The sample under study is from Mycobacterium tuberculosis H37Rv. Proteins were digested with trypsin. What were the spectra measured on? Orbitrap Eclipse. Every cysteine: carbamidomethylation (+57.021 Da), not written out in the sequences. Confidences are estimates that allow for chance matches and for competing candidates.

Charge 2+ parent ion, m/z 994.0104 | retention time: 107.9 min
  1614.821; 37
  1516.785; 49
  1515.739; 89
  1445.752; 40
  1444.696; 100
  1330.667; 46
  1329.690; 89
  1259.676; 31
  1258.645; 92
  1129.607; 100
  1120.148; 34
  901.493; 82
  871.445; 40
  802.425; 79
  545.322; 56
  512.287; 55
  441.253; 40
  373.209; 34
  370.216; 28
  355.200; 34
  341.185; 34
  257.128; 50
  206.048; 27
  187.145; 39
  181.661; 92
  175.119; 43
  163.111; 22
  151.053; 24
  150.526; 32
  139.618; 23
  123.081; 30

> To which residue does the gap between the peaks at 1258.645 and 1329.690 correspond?
The gap amounts to 71.045; the matching residue is alanine (A) at residue mass 71.037.

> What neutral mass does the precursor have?
With 1.00728 as the proton mass, (m/z − 1.00728) × 2 = 1986.006 Da.

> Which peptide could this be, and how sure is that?
1) LTGTVADAEDIVQEAWLR, probability 99%

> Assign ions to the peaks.
175.119 -> y1+, 545.322 -> y4+, 802.425 -> y6+, 901.493 -> y7+, 1129.607 -> y9+, 1258.645 -> y10+, 1329.690 -> y11+, 1444.696 -> y12+, 1515.739 -> y13+, 1614.821 -> y14+, 373.209 -> b4+, 355.200 -> b4-H2O+, 187.145 -> a2+